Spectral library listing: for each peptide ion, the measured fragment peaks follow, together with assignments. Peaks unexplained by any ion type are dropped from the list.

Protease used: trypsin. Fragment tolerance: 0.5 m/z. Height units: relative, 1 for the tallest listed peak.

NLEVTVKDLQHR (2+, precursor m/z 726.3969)
- 796.39/1.00 "y6"
- 996.51/0.93 "y8"
- 668.30/0.90 "y5"
- 553.32/0.89 "y4"
- 718.37/0.66 "precursor-17^2"
- 895.46/0.59 "y7"
- 997.49/0.54 "y8 isotope"
- 639.33/0.47 "b6-17 or b11^2"
- 669.34/0.45 "y5 isotope"
- 899.44/0.42 "b8"
- 548.29/0.41 "y9^2"
- 1095.62/0.41 "y9"
- 797.43/0.41 "y6 isotope"
- 638.29/0.40 "b6-18"
- 612.80/0.39 "y10^2"
- 539.28/0.35 "b5-18"
- 357.19/0.35 "b3"
- 554.31/0.30 "y4 isotope"
- 896.44/0.23 "y7 isotope"
- 1096.60/0.23 "y9 isotope"
- 1224.61/0.22 "y10"
- 228.09/0.20 "b2"
- 900.44/0.19 "b8 isotope"
- 1277.64/0.19 "b11"
- 1225.64/0.17 "y10 isotope"
Est. probability: 0.99